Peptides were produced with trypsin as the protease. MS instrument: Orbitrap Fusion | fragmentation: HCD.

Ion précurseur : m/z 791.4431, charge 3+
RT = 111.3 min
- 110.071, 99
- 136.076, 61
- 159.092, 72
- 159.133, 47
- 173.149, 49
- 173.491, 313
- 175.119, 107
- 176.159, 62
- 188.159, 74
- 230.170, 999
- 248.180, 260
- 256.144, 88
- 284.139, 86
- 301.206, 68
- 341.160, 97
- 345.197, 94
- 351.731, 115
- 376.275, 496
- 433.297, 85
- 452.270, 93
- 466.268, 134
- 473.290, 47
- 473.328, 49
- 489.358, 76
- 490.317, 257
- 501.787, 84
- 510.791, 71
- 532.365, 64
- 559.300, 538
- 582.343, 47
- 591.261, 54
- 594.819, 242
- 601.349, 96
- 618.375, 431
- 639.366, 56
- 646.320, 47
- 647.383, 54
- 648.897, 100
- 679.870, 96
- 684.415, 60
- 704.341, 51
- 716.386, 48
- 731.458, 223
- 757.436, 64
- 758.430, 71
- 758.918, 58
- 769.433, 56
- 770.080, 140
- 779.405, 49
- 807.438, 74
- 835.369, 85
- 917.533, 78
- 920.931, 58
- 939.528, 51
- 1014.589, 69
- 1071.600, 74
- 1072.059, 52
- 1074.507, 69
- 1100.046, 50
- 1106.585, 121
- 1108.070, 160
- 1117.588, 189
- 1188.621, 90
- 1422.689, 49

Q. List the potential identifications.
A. (+229.16)-RQFAAQAN(+0.98)AIGPWIQNK(+229.16) (confident, 99%)

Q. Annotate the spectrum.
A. 159.092 Imm-W | 230.170 cleaved tag | 256.144 int PW-CO | 284.139 int PW | 341.160 int GPW | 376.275 y(1)+ | 466.268 b(6)++ | 473.290 y(2)-NH3+ | 490.317 y(2)+ | 501.787 b(7)++ | 559.300 b(8)++ | 594.819 b(9)++ | 601.349 y(3)-NH3+ | 618.375 y(3)+ | 679.870 b(11)++ | 731.458 y(4)+ | 917.533 y(5)+ | 1014.589 y(6)+ | 1117.588 b(8)+ | 1188.621 b(9)+

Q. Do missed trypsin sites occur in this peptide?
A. Count: 1. Location: after R1.